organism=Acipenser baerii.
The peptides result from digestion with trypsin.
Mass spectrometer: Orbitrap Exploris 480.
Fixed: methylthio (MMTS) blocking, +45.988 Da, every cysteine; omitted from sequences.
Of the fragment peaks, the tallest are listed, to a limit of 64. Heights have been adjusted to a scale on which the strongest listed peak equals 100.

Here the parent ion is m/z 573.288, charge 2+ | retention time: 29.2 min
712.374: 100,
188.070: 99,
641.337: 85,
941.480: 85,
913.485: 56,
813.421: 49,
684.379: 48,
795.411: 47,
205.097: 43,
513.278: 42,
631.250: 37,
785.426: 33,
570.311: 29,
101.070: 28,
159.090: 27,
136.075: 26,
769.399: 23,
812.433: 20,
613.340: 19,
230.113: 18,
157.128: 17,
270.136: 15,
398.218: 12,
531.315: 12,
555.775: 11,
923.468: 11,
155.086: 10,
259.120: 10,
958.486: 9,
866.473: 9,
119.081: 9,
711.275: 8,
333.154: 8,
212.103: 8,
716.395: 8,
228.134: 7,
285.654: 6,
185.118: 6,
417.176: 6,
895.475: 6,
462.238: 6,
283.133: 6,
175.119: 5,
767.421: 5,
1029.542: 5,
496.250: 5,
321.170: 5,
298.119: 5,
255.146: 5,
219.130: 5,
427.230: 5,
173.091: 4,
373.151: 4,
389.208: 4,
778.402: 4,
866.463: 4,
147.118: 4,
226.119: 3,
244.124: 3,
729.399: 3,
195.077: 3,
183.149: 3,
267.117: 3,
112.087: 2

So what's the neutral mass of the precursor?
The expression (m/z − 1.00728) × 2 evaluates to 1144.561 Da.

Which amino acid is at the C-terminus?
It is tryptophan (W).

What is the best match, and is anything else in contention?
RLQDGAATQW
Certainty: almost certain
Other contenders: -

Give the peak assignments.
205.097 y(1), 333.154 y(2), 513.278 b(4), 285.654 b(5)++, 641.337 b(6), 321.170 b(6)++, 712.374 b(7), 813.421 b(8), 941.480 b(9), 417.176 y(3)-NH3, 496.250 b(4)-NH3, 795.411 b(8)-H2O, 923.468 b(9)-H2O, 462.238 b(9)-H2O++, 613.340 a(6), 684.379 a(7), 785.426 a(8), 913.485 a(9), 173.091 int. AT, 212.103 int. TQ-H2O, 230.113 int. TQ, 101.070 imm. Q, 112.087 imm. R-NH3, 159.090 imm. W

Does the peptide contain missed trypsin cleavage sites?
Yes, 1; the enzyme did not cut after R1.

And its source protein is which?
Guanylate cyclase (EOD39_8564, A0A662YZ26, Acipenser ruthenus), residues 2013 to 2022; it is shared, with other genes numbering 1.